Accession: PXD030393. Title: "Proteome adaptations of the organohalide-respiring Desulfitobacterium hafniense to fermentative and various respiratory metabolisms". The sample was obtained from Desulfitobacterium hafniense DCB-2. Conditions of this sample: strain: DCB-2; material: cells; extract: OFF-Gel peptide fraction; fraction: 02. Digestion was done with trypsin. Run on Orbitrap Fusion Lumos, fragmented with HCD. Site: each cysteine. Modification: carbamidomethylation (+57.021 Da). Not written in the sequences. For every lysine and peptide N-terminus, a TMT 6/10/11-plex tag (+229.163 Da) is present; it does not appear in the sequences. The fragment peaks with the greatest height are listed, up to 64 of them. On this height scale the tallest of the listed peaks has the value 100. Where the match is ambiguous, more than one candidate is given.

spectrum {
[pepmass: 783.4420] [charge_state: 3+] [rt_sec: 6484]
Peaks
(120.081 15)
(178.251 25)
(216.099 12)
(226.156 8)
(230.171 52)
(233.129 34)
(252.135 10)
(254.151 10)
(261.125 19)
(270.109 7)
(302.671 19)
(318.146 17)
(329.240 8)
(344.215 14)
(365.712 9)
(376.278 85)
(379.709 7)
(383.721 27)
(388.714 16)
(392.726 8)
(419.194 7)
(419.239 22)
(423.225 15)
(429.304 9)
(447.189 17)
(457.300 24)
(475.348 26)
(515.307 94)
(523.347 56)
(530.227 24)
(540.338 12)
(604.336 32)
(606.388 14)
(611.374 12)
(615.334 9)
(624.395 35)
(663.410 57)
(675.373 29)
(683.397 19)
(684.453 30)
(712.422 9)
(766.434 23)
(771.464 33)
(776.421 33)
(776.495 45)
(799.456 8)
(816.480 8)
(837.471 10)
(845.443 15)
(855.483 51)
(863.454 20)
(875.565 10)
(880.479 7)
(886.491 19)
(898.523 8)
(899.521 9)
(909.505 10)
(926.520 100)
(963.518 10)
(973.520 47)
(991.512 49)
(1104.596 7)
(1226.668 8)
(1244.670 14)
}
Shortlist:
1) VADPATAAPYGETVLGMVK [99%]
Modifications: only the fixed ones
Molecular formula: C100[13C]8H176N22[15N]2O31S
Intensity explained: 42%
Backbone bonds with an ion: 11 of 18
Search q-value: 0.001
Protein: Extracellular solute-binding protein family 5 (Dhaf_3016, B8FZX8)
Stretches of unproven order: A2-D3, P4-A5, T6-A7, P9-T13
Ions assigned: 230.17 tag ion; 318.15 int(PYG); 329.24 b1; 376.28 y1; 447.19 int(PYGE); 475.35 y2; 515.31 b3; 606.39 y3; 663.41 y4; 683.40 b5; 766.43 b6-H2O; 776.50 y5; 837.47 b7-H2O; 855.48 b7; 875.57 y6; 898.52 a8; 926.52 b8